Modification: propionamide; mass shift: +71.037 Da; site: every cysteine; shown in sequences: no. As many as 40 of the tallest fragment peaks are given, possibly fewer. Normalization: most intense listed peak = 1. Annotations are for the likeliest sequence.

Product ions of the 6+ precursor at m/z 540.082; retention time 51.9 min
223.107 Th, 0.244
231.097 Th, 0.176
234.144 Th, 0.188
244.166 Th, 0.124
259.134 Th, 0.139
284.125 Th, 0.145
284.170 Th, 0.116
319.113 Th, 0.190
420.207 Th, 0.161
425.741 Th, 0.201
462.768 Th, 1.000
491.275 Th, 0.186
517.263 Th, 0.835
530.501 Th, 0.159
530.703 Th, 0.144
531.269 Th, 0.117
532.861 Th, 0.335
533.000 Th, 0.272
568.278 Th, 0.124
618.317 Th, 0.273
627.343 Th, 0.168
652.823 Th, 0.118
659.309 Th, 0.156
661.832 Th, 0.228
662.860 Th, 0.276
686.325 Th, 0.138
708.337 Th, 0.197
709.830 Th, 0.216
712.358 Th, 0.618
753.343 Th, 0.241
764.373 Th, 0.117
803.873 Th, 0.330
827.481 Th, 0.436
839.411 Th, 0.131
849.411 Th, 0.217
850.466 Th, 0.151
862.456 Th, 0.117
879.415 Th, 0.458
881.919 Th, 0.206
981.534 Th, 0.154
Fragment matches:
234.144  y2+
420.207  y4+
517.263  y5+
259.134  y5++
618.317  y6+
Best candidate: VSHITFAHEVGHNFGSPHDSGTECTPGESK
ID confidence: toss-up, 60%

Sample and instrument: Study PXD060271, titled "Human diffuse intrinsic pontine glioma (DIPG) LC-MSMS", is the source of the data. Source organism: Homo sapiens. Digestion was done with trypsin. The instrument in this experiment was Q Exactive HF; ions were fragmented by HCD.